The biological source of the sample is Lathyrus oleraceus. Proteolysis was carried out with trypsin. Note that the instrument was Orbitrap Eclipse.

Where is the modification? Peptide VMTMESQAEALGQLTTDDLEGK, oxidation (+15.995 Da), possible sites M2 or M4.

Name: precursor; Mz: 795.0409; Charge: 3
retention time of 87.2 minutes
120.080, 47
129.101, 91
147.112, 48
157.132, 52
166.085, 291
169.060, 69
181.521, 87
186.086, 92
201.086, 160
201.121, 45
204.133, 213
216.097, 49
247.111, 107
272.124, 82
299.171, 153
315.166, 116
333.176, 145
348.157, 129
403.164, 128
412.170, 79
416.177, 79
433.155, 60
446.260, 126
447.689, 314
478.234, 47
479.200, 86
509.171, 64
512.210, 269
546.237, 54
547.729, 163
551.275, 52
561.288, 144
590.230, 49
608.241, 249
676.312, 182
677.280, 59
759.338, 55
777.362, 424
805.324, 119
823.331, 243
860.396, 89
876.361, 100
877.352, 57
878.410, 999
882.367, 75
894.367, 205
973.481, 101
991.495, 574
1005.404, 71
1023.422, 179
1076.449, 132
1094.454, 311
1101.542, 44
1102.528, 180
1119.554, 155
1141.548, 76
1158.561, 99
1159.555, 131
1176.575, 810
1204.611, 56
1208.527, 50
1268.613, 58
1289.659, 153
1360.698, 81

The signal assigned to b2+ at 247.111 and b3+ at 348.157 is compatible with M2 and not with M4. The modification sits at M2, so the peptide is VM(+15.99)TMESQAEALGQLTTDDLEGK.

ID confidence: secure
Fragment annotation: y1+ +K = 147.112, y2+ +G = 204.133, y3+ +E = 333.176, y4+ +L = 446.260, y5+ +D = 561.288, y6+ +D = 676.312, y7+ +T = 777.362, y8+ +T = 878.410, y9+ +L = 991.495, y10+ +Q = 1119.554, y11+ +G = 1176.575, y12+ +L = 1289.659, y13+ +A = 1360.698, b2+ +VM(+15.99) = 247.111, b3+ +T = 348.157, b4+ +M = 479.200, b5+ +E = 608.241, b7+ +SQ = 823.331, b8+ +A = 894.367, b9+ +E = 1023.422, b10+ +A = 1094.454, y1-H2O+ = 129.101, y3-H2O+ = 315.166, y8-H2O+ = 860.396, y9-H2O+ = 973.481, y10-H2O+ = 1101.542, y10-NH3+ = 1102.528, y10-H2O++ = 551.275, y11-H2O+ = 1158.561, y11-NH3+ = 1159.555, b5-H2O+ = 590.230, b7-CH4SO+ = 759.338, b7-H2O+ = 805.324, b8-H2O+ = 876.361, b9-H2O+ = 1005.404, b10-H2O+ = 1076.449, int GQ = 186.086, int AE = 201.086, int SQ = 216.097, int AEA = 272.124, int LGQ = 299.171, int ESQA = 416.177, int TTDD = 433.155, int M(+15.99)TME = 509.171